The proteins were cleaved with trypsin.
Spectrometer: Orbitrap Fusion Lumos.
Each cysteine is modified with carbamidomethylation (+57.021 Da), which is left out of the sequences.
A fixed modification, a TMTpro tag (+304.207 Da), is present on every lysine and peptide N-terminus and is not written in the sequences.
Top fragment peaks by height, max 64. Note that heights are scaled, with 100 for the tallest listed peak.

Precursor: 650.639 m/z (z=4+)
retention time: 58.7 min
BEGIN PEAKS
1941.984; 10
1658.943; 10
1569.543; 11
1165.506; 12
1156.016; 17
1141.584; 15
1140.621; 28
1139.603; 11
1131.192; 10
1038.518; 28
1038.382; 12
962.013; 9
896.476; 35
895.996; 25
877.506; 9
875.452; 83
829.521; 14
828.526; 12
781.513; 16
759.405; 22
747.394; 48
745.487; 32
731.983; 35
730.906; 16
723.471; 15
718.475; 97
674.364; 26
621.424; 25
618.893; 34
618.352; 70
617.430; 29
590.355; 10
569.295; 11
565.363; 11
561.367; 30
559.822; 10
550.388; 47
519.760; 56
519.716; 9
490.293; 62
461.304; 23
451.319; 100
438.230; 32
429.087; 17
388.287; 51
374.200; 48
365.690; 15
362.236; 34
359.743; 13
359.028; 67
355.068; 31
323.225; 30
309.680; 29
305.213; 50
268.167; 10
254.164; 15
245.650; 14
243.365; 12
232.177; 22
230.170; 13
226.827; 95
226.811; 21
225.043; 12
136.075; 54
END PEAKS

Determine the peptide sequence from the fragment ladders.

The neutral mass of the precursor (m/z 650.639, 4+) is 2598.527 Da.

y series from the C-terminal end, starting value H2O + H+ (19.018):
y1 451.319: +432.301 = K(+304.21)
y2 550.388: +99.069 = V
y3 621.424: +71.036 = A
y4 718.475: +97.051 = P
Taking the last y ion from MH+ leaves 1881.06 = a gap, left open

Starting from a proton (1.007), the b series reads from the N-terminus:
b1 362.236: +361.229 = G with the terminal +304.21
b2 490.293: +128.057 = Q
b3 618.352: +128.059 = Q
b4 747.394: +129.042 = E
b5 875.452: +128.058 = Q
b6 1038.518: +163.066 = Y

The complement of y 718.475 lies 843.55 from b 1038.518: a gap, left open

Partial sequence: GQQEQY<843.55>PAVK.

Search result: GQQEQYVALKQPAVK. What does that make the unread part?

VALK(+304.21)Q accounts for the 843.55 gap (calc. 843.550).
Peptide mass: 2598.532 Da (calculated).

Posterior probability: 0.99
Marked peaks:
451.319  y1+
718.475  y4+
875.452  b5+
618.352  b3+
490.293  b2+
136.075  imm. Y
305.213  intact tag
747.394  b4+
550.388  y2+
731.983  y8++
362.236  b1+
745.487  int ALKQ
561.367  int KQ
617.430  int ALK
1038.518  b6+
621.424  y3+
781.513  y9++
723.471  y8-NH3++
359.743  y4++
268.167  int PAV
590.355  a3+
877.506  b10++